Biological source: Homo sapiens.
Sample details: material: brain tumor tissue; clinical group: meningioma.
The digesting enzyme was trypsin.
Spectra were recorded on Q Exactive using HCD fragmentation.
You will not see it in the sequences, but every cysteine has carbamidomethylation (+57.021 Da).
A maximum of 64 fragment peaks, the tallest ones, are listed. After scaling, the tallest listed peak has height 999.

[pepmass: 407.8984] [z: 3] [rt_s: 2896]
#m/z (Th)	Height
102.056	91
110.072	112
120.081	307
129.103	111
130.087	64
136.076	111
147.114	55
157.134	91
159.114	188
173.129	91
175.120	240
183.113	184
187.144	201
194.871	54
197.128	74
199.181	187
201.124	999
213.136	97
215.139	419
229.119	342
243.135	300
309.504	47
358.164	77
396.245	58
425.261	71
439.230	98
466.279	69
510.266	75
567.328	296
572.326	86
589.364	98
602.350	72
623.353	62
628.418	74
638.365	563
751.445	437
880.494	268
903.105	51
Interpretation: LDIEIATYRK (secure)
Elemental formula: C55H92N14O17 | Intensity explained: 62% | Order not fixed by the main ion series: L1-D2, Y8-R9
Labelled peaks: 102.056 -> imm. E; 129.103 -> y1-H2O; 130.087 -> y1-NH3; 136.076 -> imm. Y; 147.114 -> y1; 201.124 -> a2; 215.139 -> internal-IE-CO; 229.119 -> b2; 243.135 -> internal-IE; 358.164 -> internal-DIE; 466.279 -> y3; 567.328 -> y4; 638.365 -> y5; 751.445 -> y6; 880.494 -> y7